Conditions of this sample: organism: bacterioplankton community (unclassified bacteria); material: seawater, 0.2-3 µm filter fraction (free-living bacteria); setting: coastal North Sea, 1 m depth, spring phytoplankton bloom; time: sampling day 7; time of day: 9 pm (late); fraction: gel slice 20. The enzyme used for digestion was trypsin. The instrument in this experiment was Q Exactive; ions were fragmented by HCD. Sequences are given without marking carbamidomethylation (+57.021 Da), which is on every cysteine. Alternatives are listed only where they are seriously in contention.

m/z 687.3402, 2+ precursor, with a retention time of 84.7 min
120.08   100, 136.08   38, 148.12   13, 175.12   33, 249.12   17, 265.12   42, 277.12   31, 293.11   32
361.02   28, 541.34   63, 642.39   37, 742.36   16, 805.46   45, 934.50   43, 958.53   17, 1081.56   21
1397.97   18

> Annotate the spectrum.
175.12 (y1), 541.34 (y5), 642.39 (y6), 805.46 (y7), 934.50 (y8), 1081.56 (y9), 293.11 (b2), 265.12 (a2), 249.12 (internal FE-CO), 277.12 (internal FE), 120.08 (imm(F)), 136.08 (imm(Y))

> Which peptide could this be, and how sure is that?
EYFEYTPGVLR [0.99]

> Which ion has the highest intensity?
m/z 120.08 is identified as imm(F), representing the immonium ion of phenylalanine.